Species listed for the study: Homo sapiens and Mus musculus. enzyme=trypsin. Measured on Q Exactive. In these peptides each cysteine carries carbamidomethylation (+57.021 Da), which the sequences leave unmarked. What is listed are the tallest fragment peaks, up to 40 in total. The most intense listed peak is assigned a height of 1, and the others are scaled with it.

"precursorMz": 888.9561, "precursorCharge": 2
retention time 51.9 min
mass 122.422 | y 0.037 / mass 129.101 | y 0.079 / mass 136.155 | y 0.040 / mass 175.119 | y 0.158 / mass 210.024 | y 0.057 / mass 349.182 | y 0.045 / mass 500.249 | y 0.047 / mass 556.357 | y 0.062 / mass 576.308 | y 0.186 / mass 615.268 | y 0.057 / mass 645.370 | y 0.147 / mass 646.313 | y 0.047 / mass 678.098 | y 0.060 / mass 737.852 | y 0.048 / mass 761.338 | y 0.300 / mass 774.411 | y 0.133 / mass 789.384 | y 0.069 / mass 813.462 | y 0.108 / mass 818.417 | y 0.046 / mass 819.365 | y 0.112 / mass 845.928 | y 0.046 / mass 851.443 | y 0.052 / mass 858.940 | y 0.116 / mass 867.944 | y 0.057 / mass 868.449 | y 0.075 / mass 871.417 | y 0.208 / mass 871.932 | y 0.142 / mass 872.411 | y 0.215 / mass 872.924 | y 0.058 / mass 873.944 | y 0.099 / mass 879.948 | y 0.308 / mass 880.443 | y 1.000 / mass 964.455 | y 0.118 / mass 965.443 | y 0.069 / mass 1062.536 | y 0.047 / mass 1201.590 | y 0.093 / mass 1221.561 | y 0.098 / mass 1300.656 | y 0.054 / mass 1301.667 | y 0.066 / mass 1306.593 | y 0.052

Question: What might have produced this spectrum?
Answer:
1. KALSRQEMQEVQSSR (confident)

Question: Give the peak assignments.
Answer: 175.119 (y1), 349.182 (y3), 556.357 (b5), 576.308 (y5), 789.384 (y13^2+), 813.462 (b7), 879.948 (p-H2O^2+), 880.443 (p-NH3^2+), 964.455 (y8), 1201.590 (b10), 1221.561 (y10), 1300.656 (b11), 1301.667 (b11 13C)

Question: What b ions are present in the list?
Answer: b5, b7, b10 and b11.

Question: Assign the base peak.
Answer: That peak, m/z 880.443, is p-NH3^2+: the whole peptide after loss of ammonia.

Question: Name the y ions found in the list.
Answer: y1, y3, y5, y8, y10 and y13.

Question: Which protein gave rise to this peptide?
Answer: Heterogeneous nuclear ribonucleoproteins A2/B1 (HNRNPA2B1, P22626, Homo sapiens), residues 186 to 200 (shared; other genes: 1).